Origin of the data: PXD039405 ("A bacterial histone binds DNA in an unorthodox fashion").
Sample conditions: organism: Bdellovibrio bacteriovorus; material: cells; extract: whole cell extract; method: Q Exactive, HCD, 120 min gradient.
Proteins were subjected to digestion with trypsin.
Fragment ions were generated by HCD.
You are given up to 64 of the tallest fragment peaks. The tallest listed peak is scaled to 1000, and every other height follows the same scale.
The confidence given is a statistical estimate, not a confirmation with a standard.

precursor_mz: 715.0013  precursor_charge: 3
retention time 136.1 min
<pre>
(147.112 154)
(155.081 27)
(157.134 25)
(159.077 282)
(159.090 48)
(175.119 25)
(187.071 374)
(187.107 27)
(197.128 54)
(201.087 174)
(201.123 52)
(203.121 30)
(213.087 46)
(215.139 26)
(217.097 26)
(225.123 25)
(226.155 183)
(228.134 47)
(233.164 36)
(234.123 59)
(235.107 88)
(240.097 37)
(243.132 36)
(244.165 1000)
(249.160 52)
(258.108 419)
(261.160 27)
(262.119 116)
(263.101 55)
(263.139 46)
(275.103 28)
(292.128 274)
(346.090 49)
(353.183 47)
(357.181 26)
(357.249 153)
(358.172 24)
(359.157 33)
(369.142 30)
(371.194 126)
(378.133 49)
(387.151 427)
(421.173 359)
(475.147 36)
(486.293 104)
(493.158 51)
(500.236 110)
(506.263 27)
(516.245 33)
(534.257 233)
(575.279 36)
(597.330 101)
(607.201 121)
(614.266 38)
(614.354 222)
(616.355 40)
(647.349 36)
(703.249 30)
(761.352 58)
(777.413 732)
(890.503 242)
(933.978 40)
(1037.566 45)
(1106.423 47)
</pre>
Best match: DAAEINFDDDFLYQEIPK
Probability: 99%
Theoretical neutral mass: 2141.9793 Da | Mass error: +1.3 ppm | Share of listed intensity explained: 87% | Precursor neutral mass: 2141.982 Da | Order not shown by the fragments: D1-A2, N6-F7
Peak identities:
<pre>
(147.112 154) (y1)
(155.081 27) (?)
(157.134 25) (?)
(159.077 282) (a2)
(159.090 48) (?)
(175.119 25) (?)
(187.071 374) (b2)
(187.107 27) (?)
(197.128 54) (?)
(201.087 174) (internal-AE)
(201.123 52) (?)
(203.121 30) (?)
(213.087 46) (?)
(215.139 26) (internal-EI-CO)
(217.097 26) (?)
(225.123 25) (internal-EI-H2O)
(226.155 183) (y2-H2O)
(228.134 47) (internal-IN)
(233.164 36) (internal-FL-CO)
(234.123 59) (internal-NF-CO)
(235.107 88) (internal-FD-CO)
(240.097 37) (b3-H2O)
(243.132 36) (internal-EI)
(244.165 1000) (y2)
(249.160 52) (?)
(258.108 419) (b3)
(261.160 27) (internal-FL)
(262.119 116) (internal-NF)
(263.101 55) (internal-FD)
(263.139 46) (?)
(275.103 28) (?)
(292.128 274) (internal-YQ)
(346.090 49) (internal-DDD)
(353.183 47) (internal-QEI-H2O)
(357.181 26) (?)
(357.249 153) (y3)
(358.172 24) (?)
(359.157 33) (a4)
(369.142 30) (b4-H2O)
(371.194 126) (internal-QEI)
(378.133 49) (internal-FDD)
(387.151 427) (b4)
(421.173 359) (internal-YQE)
(475.147 36) (?)
(486.293 104) (y4)
(493.158 51) (internal-FDDD)
(500.236 110) (b5)
(506.263 27) (?)
(516.245 33) (?)
(534.257 233) (internal-LYQE)
(575.279 36) (?)
(597.330 101) (y5-NH3)
(607.201 121) (?)
(614.266 38) (?)
(614.354 222) (y5)
(616.355 40) (?)
(647.349 36) (?)
(703.249 30) (?)
(761.352 58) (b7)
(777.413 732) (y6)
(890.503 242) (y7)
(933.978 40) (?)
(1037.566 45) (y8)
(1106.423 47) (b10)
</pre>